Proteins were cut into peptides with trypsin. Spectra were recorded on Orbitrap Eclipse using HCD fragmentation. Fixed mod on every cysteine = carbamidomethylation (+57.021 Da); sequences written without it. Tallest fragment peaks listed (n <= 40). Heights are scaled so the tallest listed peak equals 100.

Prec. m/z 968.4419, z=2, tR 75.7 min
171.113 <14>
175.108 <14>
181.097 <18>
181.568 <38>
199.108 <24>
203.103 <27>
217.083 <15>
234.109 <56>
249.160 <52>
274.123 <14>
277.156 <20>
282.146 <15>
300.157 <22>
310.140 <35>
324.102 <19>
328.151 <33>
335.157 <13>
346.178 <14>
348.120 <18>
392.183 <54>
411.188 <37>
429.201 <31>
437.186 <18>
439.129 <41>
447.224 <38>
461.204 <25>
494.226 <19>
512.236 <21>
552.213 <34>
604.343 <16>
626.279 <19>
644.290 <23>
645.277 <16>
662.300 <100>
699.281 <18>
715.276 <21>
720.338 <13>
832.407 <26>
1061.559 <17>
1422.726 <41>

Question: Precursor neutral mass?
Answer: Neutral mass: 1934.869 Da; formula: (m/z − 1.00728) × 2.

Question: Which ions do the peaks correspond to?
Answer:
y2 234.109
y3 335.157
y6 662.300
y7 832.407
b2 277.156
b3 392.183
b5 715.276
y2-NH3 217.083
y6-H2O 644.290
y6-NH3 645.277
a2 249.160
internal PTE-H2O 310.140
internal PTE 328.151
internal PTET 429.201
internal YCL 437.186
internal DYC 439.129
internal FEK(ac) 447.224
internal IDYC 552.213

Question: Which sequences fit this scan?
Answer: YIDYCLFEK(ac)PTETTN (99%)

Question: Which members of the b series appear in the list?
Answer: b2, b3 and b5.

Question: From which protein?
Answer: Alpha-1,2-mannosyltransferase ALG9 (ALG9, P53868), residues 541 to 555.

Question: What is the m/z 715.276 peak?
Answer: That peak, m/z 715.276, is b5: the first 5 residues (YIDYC), charge 1+.